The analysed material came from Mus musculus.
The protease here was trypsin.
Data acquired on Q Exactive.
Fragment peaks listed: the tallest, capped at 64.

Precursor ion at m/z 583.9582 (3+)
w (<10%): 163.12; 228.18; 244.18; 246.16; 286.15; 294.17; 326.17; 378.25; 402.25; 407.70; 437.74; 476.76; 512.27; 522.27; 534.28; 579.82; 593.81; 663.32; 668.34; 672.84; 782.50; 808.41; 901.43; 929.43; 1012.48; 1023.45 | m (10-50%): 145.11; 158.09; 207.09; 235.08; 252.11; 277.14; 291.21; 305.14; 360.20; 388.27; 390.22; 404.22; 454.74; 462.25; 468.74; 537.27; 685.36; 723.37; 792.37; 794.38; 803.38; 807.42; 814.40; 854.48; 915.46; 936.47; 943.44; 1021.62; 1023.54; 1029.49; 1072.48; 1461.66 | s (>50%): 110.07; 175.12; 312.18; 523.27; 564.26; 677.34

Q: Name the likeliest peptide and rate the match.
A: [iTRAQ4plex]-C[Carbamidomethyl]TK[iTRAQ4plex]EEHLC[Carbamidomethyl]TQR
Probability: 0.99

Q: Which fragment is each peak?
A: 110.07 is immonium H; 145.11 is intact tag; 158.09 is y1-NH3+; 175.12 is y1+; 277.14 is a1+; 286.15 is y2-NH3+; 305.14 is b1+; 402.25 is int K[iTRAQ4plex]E; 404.22 is y3+; 407.70 is y6++; 468.74 is b5++; 537.27 is b6++; 564.26 is y4+; 593.81 is b7++; 672.84 is y9++; 677.34 is y5+; 723.37 is y10++; 807.42 is b4+; 814.40 is y6+; 936.47 is b5+; 943.44 is y7+; 1072.48 is y8+